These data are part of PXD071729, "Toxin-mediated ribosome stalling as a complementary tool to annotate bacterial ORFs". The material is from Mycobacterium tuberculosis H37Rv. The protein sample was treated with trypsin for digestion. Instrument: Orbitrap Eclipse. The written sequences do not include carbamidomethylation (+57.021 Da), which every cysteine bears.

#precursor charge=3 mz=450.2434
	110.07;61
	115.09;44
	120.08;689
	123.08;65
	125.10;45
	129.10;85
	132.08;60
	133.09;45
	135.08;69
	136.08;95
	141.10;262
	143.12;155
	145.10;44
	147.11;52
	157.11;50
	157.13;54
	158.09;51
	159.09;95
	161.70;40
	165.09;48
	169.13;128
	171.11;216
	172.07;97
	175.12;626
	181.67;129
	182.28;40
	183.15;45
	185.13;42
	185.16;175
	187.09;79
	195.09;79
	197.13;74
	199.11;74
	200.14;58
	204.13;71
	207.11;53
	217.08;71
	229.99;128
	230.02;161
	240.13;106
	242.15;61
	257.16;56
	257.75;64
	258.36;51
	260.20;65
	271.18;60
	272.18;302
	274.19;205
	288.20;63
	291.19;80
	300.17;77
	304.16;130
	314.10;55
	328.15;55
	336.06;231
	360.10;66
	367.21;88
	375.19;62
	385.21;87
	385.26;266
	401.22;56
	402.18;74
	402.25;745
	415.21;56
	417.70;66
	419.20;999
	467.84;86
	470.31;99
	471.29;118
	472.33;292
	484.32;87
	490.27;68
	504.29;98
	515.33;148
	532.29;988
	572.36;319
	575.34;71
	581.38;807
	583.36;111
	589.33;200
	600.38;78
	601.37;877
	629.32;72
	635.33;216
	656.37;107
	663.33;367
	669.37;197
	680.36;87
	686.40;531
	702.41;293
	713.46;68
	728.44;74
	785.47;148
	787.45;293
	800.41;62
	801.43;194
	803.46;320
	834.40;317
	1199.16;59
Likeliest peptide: RFDLMNGIQVR
Reliability: almost certain
Runners-up: -
Modifications: none; Chemical formula: C58H97N19O16S; Monoisotopic mass: 1347.7081 Da; Intensity explained: 41%; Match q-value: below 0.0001; Protein match: Possible iron-regulated short-chain dehydrogenase/reductase (Rv3224, O05842); Species: Mycobacterium tuberculosis; Measured neutral mass: 1347.708 Da
Fragment matches: 120.08 imm. F, 157.11 y1-H2O, 158.09 y1-NH3, 175.12 y1, 257.16 y2-NH3, 274.19 y2, 402.25 y3, 417.70 b7++, 419.20 b3, 504.29 a4, 515.33 y4, 532.29 b4, 572.36 y5, 635.33 a5, 663.33 b5, 669.37 y6-NH3, 686.40 y6, 800.41 y7-NH3, 834.40 b7